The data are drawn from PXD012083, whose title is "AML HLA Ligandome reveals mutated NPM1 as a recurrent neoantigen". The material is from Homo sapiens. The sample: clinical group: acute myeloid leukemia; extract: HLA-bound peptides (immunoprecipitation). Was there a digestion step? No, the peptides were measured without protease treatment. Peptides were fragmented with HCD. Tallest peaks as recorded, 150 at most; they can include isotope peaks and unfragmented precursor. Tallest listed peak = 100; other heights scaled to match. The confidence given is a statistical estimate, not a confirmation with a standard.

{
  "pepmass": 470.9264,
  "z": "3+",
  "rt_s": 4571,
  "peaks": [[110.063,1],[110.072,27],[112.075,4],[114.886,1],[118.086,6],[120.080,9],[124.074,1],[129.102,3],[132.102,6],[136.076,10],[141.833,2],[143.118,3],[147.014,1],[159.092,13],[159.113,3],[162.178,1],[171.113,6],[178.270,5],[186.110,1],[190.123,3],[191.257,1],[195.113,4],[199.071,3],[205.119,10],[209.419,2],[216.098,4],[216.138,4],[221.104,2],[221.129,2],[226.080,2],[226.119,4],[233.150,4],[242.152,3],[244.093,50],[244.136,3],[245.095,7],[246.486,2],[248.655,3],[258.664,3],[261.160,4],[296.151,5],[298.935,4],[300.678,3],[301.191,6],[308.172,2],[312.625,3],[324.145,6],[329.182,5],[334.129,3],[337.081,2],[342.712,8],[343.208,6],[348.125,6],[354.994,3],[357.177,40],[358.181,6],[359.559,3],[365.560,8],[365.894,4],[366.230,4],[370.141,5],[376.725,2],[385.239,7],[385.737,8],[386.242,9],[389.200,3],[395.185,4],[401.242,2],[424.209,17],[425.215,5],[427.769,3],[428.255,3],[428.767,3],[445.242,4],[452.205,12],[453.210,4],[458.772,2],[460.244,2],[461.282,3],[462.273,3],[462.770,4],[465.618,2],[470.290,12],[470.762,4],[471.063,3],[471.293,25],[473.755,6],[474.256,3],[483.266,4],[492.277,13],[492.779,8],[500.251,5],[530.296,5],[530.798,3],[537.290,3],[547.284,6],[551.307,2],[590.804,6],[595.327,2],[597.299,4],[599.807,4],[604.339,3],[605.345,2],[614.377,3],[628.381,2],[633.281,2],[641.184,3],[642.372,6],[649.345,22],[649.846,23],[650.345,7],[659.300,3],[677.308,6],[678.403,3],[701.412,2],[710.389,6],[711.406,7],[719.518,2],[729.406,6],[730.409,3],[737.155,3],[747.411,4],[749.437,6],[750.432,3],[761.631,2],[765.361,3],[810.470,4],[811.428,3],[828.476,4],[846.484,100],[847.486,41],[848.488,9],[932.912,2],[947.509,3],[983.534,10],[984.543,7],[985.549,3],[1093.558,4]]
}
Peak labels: y1 at 118.09, y2 at 205.12, y6 at 678.40, y7 at 749.44, y8 at 846.48, y9 at 983.53, y9^2+ at 492.28, y12^2+ at 649.35, b2 at 171.11, b3 at 242.15, b8^2+ at 445.24, b10^2+ at 530.30, y8-H2O at 828.48, y9-H2O^2+ at 483.27, b5-H2O at 547.28, b11-NH3^2+ at 595.33, a2 at 143.12, int. AWH at 395.19, int. GAWH at 452.21, int. PARVAF at 642.37, H immonium at 110.07, F immonium at 120.08, W immonium at 159.09, int. GAWH iso1 at 453.21, y9^2+ iso1 at 492.78, b10^2+ iso1 at 530.80, y12^2+ iso1 at 649.85, y12^2+ iso2 at 650.35, y8 iso1 at 847.49, y8 iso2 at 848.49, y9 iso1 at 984.54, y9 iso2 at 985.55
Best candidate: IGAWHPARVAFSV, 0.99
PTMs: none
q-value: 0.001
Protein: Large ribosomal subunit protein uL3 (RPL3, P39023)